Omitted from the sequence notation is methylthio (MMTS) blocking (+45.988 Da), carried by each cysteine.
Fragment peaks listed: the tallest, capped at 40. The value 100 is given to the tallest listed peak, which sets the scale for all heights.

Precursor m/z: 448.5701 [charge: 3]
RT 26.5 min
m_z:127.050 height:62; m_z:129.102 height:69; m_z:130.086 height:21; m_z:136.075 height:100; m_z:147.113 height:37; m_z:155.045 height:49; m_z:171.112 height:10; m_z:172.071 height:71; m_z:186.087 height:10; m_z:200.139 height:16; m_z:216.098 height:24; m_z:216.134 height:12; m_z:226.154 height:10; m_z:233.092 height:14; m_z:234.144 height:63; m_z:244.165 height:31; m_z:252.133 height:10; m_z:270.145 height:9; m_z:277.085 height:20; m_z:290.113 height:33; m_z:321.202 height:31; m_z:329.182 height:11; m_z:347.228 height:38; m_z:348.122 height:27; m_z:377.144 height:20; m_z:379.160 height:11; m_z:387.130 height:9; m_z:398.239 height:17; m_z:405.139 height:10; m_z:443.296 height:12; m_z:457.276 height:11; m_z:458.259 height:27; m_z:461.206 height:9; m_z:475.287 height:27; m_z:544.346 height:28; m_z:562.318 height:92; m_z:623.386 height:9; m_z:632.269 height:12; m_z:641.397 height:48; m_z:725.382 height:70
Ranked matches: {"M[Oxidation]EALGNAPTAKPK": 0.99}
Mass error: -2.2 ppm
Intensity explained: 34%
Backbone bonds with an ion: 9 of 12
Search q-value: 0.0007
Measured neutral mass: 1342.688 Da
Order taken from the database: M1-E2, G5-N6, A10-K11
Peak identities:
mz,ion
129.10,y1-18
130.09,y1-17
147.11,y1
226.15,y2-18
244.17,y2
252.13,internal APT-18
270.15,internal APT
277.09,b2
321.20,y6^2+
348.12,b3
398.24,internal PTAK
443.30,y4
461.21,b4
544.35,y5
623.39,y6-18
632.27,b6
641.40,y6

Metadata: Sample: Marchantia polymorpha. For digestion, trypsin was used. For these measurements the instrument was Orbitrap Exploris 480 and fragmentation was done by HCD.